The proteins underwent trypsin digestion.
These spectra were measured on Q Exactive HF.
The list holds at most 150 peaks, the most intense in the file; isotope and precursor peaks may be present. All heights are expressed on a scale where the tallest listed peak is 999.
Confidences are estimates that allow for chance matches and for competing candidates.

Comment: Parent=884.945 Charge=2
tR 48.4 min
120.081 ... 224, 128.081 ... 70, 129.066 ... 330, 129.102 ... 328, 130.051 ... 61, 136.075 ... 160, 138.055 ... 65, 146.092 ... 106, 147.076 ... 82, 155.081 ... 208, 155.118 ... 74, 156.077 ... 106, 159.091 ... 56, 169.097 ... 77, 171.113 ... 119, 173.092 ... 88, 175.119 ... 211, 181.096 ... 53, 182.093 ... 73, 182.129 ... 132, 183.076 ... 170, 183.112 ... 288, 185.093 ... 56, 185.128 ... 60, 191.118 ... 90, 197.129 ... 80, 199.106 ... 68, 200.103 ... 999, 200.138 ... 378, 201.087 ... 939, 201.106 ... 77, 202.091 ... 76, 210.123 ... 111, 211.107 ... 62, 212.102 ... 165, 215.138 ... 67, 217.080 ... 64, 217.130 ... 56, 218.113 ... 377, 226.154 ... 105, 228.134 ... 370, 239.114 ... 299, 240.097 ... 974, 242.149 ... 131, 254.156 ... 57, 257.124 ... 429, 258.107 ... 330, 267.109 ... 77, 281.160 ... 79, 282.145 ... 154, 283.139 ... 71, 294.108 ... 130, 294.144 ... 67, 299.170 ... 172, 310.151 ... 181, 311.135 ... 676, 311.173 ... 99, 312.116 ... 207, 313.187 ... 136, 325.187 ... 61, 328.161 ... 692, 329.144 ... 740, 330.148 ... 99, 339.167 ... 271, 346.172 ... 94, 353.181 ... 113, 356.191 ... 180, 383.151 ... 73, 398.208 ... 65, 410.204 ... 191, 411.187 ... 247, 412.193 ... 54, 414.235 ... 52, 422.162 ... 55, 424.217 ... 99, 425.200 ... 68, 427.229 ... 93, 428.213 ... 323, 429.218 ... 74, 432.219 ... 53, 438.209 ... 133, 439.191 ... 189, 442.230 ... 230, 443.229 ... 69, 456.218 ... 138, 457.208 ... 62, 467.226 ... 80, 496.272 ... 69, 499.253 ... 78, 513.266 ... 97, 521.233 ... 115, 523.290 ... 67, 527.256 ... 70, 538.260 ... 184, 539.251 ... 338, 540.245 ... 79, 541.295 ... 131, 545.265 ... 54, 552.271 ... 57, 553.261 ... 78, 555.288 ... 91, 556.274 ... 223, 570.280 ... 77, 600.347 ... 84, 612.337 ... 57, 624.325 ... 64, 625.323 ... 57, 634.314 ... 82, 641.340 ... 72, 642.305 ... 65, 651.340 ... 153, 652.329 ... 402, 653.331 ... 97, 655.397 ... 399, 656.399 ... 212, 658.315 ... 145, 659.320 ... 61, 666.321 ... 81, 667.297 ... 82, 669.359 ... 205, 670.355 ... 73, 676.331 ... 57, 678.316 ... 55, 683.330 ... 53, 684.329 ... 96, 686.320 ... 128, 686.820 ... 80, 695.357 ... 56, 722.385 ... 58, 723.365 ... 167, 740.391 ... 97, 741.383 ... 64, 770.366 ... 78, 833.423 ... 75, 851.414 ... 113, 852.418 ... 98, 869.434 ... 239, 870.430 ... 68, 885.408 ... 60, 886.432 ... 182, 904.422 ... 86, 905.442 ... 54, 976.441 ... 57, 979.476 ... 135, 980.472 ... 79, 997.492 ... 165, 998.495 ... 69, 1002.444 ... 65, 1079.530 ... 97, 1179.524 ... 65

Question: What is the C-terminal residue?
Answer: Alanine (A)

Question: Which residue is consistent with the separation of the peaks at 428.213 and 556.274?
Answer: gap=128.061; residue=glutamine (Q); residue mass=128.059

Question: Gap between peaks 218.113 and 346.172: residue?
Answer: Spacing 128.059 -> glutamine (Q), residue mass 128.059.

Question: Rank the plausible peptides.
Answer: QVAEQLAEQVQQAQQA
Estimated confidence: near certain, 99%

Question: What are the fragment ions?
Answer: 200.103 [y2-H2O]; 200.138 [a2]; 201.087 [y2-NH3]; 201.106 [y2-H2O iso1]; 202.091 [y2-NH3 iso1]; 210.123 [b2-H2O]; 211.107 [b2-NH3]; 218.113 [y2]; 228.134 [b2]; 281.160 [b3-H2O]; 282.145 [b3-NH3]; 299.170 [b3]; 313.187 [QLA internal]; 328.161 [y3-H2O]; 329.144 [y3-NH3]; 330.148 [y3-NH3 iso1]; 346.172 [y3]; 356.191 [QVQ internal]; 410.204 [b4-H2O]; 411.187 [b4-NH3]; 412.193 [b4-NH3 iso1]; 427.229 [VQQA internal]; 428.213 [b4]; 429.218 [b4 iso1]; 442.230 [AEQL internal]; 443.229 [AEQL internal iso1]; 456.218 [QQAQ internal]; 538.260 [b5-H2O]; 539.251 [b5-NH3]; 545.265 [y5]; 556.274 [b5]; 651.340 [b6-H2O]; 652.329 [b6-NH3]; 653.331 [b6-NH3 iso1]; 669.359 [b6]; 722.385 [b7-H2O]; 723.365 [b7-NH3]; 740.391 [b7]; 851.414 [b8-H2O]; 852.418 [b8-H2O iso1]; 869.434 [b8]; 870.430 [b8 iso1]; 979.476 [b9-H2O]; 980.472 [b9-H2O iso1]; 997.492 [b9]; 998.495 [b9 iso1]; 1079.530 [b10-NH3]

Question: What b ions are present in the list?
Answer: b2, b3, b4, b5, b6, b7, b8 and b9.

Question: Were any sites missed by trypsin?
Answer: Zero.

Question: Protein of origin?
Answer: Uncharacterized protein (ALT_7902, A0AAN4TDK9, Aspergillus lentulus), residues 194 to 209 (other genes whose proteins hold it: 2).